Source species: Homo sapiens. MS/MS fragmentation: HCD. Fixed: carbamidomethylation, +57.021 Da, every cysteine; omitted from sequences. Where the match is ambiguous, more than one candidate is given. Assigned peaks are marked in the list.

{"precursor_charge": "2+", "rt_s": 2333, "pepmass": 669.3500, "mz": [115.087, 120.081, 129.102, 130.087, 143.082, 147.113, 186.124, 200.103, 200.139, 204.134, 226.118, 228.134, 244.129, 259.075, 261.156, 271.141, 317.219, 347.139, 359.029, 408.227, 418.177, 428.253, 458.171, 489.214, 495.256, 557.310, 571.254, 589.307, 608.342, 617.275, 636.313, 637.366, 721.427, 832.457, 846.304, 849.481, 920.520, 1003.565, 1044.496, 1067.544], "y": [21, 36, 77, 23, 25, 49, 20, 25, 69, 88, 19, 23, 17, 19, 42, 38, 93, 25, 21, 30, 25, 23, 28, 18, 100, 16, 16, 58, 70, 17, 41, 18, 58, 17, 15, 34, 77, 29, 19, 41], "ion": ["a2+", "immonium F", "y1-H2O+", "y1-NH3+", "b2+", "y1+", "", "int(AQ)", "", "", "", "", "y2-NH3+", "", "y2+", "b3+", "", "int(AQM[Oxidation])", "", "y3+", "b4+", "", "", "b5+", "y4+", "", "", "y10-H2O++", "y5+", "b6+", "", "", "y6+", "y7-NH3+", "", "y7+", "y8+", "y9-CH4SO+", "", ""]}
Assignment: AAQM[Oxidation]AQILSFNK (firm)
Formula: C58H96N16O18S
Theoretical neutral mass: 1336.6809 Da
Precursor mass error: +3.4 ppm
Cleavages seen: 10 of 11
Protein match: Serpin B6 (SERPINB6, P35237)
Protein's organism: Homo sapiens
Observed mass: 1336.685 Da
Order not shown by the fragments: none